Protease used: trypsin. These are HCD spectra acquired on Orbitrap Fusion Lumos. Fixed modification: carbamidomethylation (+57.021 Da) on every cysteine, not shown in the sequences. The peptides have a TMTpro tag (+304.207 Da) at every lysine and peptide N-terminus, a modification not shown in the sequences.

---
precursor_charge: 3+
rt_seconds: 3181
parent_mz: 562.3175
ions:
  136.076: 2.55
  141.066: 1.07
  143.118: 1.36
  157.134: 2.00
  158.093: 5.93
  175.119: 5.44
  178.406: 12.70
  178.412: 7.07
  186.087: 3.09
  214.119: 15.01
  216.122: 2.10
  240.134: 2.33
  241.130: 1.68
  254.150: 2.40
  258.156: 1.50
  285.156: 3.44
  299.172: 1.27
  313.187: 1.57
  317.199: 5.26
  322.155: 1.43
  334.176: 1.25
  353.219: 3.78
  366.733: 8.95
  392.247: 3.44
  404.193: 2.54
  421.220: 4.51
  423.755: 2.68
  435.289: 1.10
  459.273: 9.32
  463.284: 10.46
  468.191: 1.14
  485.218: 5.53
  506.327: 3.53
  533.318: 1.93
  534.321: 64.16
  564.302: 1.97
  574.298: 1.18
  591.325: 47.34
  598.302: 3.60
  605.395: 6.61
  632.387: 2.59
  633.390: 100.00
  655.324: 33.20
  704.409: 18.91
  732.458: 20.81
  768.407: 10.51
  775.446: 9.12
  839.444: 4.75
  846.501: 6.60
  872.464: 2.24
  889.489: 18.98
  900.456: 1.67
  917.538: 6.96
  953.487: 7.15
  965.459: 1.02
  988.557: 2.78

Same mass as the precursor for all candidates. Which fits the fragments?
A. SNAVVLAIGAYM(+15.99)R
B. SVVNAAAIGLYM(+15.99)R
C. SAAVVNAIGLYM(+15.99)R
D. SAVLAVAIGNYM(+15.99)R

(C)
The counts of b and y ions that match are 4 for A, 10 for B, 15 for C and 5 for D.

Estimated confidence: 99%
Explained peaks: immonium Y 136.076 | y1-NH3 158.093 | y1 175.119 | internal NA 186.087 | internal VN 214.119 | y2-CH4SO 258.156 | internal VNA 285.156 | internal NAI 299.172 | internal VVN 313.187 | y2 322.155 | internal GLY 334.176 | b1 392.247 | y3-CH4SO 421.220 | a2 435.289 | b2 463.284 | y3-NH3 468.191 | y3 485.218 | a3 506.327 | b3 534.321 | y5-CH4SO 591.325 | y4 598.302 | a4 605.395 | b4 633.390 | y5 655.324 | y6-CH4SO 704.409 | b5 732.458 | y6 768.407 | y7-CH4SO 775.446 | y7 839.444 | b6 846.501 | y8-CH4SO 889.489 | b7 917.538 | y8 953.487 | y9-CH4SO 988.557